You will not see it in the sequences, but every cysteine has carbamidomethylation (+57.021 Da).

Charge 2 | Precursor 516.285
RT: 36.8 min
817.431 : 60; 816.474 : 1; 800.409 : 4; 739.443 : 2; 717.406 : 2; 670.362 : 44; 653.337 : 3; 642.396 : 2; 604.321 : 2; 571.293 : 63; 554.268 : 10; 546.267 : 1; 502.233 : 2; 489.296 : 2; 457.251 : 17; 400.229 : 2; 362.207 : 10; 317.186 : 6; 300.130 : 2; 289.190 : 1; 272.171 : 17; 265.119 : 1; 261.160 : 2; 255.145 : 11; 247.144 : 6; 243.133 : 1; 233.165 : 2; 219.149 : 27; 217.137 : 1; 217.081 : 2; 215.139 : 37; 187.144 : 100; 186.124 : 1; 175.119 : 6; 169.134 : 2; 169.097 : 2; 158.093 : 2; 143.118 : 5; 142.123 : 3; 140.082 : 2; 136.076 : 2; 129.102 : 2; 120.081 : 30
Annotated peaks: y_1 (175.119), y_2 (272.171), y_3 (400.229), y_4 (457.251), y_5 (571.293), y_6 (670.362), y_7 (817.431), b_2 (215.139), b_3 (362.207), y_1-17 (158.093), y_2-17 (255.145), y_5-17 (554.268), y_6-17 (653.337), y_7-17 (800.409), a_2 (187.144), internal FV-28 (219.149), internal LF-28 (233.165), internal FV (247.144), internal LF (261.160), internal NGQ (300.130), immonium F (120.081)
Candidate: TLFVNGQPR
Assignment confidence: confident
Molecular formula: C46H74N14O13; Calculated mass: 1030.5560 Da; Matched intensity: 91%; From protein: Protein TFG (TFG, Q92734); Residues: 87-95; Neutral mass: 1030.555 Da; Order not fixed by the main ion series: T1-L2

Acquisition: Species: Homo sapiens. The fragmentation method was HCD.